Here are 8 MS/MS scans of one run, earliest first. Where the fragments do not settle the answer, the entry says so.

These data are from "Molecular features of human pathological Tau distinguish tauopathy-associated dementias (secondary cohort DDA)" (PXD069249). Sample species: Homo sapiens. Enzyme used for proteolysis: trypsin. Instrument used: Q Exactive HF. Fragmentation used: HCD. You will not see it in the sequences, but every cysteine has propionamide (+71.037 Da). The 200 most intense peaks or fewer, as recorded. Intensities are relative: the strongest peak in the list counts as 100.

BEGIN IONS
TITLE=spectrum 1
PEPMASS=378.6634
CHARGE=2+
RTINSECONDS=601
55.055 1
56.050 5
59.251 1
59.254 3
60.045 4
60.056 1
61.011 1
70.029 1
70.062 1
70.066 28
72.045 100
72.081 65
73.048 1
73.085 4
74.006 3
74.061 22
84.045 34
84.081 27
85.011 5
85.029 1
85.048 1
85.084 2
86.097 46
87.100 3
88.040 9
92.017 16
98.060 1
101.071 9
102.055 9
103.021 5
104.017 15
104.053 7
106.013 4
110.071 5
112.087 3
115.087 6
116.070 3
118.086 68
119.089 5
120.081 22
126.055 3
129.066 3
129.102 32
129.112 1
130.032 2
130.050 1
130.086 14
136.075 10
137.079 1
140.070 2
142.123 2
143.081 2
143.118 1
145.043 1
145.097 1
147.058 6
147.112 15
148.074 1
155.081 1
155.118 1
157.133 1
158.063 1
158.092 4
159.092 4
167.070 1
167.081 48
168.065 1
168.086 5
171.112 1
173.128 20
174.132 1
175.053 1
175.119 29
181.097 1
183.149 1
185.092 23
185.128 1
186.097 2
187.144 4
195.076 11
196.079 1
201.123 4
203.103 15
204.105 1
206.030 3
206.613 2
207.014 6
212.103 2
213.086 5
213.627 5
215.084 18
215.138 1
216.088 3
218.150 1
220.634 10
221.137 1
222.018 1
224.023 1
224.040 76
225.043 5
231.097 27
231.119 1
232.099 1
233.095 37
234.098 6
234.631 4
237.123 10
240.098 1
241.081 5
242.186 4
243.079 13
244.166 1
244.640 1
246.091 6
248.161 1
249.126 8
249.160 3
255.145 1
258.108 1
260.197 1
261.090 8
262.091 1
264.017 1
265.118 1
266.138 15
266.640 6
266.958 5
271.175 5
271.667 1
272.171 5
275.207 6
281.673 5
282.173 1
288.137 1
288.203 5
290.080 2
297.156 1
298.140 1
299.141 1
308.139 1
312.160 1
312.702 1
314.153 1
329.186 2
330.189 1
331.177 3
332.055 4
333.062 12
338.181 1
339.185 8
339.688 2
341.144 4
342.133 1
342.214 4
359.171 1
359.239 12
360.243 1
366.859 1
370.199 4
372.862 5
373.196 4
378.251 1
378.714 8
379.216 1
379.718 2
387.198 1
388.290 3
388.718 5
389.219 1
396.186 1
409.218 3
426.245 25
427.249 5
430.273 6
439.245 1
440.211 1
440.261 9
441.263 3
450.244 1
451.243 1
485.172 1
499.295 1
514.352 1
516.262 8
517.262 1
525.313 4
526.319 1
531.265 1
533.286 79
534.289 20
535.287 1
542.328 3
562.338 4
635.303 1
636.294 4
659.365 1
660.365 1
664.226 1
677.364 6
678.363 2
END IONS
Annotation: none made
ID: no reliable match

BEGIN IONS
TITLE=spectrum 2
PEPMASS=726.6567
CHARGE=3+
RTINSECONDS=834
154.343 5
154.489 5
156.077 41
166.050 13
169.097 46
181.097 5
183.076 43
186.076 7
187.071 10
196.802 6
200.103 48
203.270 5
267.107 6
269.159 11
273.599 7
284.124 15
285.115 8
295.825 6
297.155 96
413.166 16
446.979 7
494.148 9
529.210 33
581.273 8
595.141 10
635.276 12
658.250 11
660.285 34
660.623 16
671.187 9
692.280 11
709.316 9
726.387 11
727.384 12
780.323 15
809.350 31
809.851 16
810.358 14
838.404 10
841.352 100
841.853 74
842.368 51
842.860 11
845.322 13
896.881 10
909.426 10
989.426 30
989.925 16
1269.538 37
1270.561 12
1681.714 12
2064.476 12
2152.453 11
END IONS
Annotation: none made
ID: unidentified

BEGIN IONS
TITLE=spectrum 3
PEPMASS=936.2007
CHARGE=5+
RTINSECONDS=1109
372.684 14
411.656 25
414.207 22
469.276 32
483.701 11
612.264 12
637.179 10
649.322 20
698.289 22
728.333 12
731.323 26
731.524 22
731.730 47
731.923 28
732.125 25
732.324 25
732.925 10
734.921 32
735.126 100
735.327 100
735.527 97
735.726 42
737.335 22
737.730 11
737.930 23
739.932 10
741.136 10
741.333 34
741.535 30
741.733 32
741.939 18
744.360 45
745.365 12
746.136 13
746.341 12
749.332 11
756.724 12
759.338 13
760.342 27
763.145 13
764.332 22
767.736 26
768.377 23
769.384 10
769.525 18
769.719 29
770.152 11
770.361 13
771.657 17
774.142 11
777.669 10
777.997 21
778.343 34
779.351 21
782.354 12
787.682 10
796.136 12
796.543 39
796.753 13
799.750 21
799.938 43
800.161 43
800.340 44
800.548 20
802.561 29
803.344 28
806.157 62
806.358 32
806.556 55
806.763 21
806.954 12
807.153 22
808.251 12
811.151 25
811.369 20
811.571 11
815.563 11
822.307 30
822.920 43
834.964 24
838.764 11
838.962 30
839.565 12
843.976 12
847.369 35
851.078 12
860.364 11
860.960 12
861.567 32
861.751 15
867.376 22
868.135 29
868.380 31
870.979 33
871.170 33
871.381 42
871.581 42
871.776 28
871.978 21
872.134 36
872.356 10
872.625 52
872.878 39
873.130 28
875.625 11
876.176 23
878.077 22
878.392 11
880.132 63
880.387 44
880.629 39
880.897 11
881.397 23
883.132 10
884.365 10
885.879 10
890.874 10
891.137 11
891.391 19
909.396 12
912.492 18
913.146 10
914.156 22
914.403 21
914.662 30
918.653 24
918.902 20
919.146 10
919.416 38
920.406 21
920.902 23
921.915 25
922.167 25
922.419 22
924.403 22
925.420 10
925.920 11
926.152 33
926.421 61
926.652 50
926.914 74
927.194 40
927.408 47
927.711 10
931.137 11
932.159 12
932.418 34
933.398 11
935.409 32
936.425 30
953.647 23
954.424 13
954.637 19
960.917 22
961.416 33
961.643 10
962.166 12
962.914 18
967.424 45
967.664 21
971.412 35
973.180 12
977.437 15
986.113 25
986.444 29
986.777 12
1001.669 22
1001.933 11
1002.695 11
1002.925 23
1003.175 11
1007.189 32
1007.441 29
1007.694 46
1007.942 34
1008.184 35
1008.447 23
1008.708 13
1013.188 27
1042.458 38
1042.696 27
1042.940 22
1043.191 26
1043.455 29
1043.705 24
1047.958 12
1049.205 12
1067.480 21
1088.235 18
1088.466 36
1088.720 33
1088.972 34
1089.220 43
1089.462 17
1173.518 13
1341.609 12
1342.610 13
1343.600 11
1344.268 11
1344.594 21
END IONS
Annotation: none made
ID: no confident match

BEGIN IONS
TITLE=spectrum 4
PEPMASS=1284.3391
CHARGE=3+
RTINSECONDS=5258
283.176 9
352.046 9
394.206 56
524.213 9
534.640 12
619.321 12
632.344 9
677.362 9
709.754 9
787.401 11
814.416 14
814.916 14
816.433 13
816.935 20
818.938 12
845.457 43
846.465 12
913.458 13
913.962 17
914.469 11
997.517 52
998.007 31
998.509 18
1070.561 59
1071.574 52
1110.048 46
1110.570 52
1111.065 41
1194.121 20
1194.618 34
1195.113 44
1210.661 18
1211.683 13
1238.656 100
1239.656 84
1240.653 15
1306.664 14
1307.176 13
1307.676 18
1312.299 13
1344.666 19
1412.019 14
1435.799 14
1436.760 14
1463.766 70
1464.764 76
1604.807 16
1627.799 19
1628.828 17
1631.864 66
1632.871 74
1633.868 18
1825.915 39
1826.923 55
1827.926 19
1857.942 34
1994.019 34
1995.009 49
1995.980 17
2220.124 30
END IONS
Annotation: none made
ID: unknown

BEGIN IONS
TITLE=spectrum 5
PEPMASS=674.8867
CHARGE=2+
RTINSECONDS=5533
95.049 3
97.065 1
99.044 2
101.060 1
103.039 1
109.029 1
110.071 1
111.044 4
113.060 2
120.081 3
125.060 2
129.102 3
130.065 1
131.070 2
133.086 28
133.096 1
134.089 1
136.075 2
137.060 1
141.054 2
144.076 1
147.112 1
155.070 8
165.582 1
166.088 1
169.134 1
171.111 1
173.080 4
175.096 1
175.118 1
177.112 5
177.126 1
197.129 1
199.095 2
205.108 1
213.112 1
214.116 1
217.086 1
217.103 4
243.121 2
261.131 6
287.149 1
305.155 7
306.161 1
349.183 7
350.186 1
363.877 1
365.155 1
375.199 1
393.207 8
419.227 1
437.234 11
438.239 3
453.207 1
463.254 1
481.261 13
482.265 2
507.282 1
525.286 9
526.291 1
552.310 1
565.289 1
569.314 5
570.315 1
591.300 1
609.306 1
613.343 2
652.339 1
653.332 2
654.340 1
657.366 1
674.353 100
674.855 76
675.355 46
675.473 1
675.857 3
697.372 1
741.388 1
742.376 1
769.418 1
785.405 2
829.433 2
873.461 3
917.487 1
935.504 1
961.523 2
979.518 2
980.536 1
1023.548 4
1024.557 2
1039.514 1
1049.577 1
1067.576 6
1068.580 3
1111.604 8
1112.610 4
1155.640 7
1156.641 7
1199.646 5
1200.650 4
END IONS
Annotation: none made
ID: none found

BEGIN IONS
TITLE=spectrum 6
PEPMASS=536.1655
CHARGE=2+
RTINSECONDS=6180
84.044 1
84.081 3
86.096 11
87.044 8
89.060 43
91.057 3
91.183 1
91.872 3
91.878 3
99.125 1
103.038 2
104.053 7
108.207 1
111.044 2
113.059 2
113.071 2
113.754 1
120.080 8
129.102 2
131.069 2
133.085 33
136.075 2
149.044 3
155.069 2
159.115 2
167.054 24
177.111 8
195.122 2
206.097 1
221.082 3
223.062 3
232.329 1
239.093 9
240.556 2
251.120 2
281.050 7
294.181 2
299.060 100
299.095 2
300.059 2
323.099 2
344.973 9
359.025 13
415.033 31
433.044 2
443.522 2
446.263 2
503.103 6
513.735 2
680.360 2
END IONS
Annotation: none made
ID: not identified

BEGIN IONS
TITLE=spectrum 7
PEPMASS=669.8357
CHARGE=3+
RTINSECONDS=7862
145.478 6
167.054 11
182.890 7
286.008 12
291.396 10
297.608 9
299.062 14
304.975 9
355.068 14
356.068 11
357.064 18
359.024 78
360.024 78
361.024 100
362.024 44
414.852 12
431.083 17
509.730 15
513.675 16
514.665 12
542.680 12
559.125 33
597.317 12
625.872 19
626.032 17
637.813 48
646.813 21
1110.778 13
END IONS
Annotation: none made
ID: unknown

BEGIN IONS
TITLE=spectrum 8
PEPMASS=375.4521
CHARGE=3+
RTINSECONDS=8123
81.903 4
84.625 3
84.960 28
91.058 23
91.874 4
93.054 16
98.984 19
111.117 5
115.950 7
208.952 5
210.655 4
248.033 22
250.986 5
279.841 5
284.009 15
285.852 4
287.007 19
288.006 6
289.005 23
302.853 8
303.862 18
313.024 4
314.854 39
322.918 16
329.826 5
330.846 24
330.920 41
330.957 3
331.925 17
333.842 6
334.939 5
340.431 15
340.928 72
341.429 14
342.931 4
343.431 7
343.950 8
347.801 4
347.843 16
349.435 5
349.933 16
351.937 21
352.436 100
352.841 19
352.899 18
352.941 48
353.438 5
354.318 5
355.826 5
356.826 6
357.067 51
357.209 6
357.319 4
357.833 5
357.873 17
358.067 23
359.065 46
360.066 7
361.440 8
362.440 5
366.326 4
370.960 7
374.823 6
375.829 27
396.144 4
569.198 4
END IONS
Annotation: none made
ID: no reliable match